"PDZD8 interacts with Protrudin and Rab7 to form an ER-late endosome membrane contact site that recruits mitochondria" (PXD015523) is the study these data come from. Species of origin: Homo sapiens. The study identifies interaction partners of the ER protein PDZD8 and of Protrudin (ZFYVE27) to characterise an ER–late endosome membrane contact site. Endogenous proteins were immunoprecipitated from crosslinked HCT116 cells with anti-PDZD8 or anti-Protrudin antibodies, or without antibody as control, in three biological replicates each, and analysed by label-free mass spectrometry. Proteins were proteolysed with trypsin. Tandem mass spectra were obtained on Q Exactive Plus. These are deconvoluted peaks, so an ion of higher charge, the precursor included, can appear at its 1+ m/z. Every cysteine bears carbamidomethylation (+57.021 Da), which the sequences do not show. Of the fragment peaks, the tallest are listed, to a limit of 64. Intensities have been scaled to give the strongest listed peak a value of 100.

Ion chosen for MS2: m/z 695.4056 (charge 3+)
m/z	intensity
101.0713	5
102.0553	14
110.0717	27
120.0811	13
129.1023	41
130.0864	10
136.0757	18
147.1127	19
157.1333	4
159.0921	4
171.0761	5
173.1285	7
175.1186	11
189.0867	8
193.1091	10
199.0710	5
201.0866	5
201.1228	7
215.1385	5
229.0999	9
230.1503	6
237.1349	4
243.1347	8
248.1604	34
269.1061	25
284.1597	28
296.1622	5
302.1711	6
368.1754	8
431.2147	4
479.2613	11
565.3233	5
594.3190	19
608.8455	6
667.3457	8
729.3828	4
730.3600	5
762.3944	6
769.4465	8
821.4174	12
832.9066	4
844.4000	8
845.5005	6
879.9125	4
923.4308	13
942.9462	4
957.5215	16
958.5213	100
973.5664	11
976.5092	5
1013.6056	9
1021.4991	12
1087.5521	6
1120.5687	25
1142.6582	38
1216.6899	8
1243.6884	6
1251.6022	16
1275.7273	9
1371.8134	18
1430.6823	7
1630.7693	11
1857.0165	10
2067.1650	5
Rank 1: KVEDLALVSGVGATKLEQVK [90%]
Modifications: none; Elemental formula: C92H162N24O30; Calculated mass: 2083.1889 Da; Share of listed intensity explained: 23%; Source protein: Endonuclease/exonuclease/phosphatase family domain-containing protein 1 (EEPD1, Q7L9B9); Order not shown by the fragments: K1-V2, E3-L7, G10-V11, G12-A13, T14-V19
Marked peaks: imm Q (101.0713); imm E (102.0553); y1-H2O (129.1023); y1-NH3 (130.0864); y1 (147.1127); y4-H2O++ (243.1347); b5-H2O++ (284.1597); y11++ (565.3233); y12++ (608.8455); b7 (769.4465); y7 (845.5005); y9 (973.5664); y12 (1216.6899); y18 (1857.0165)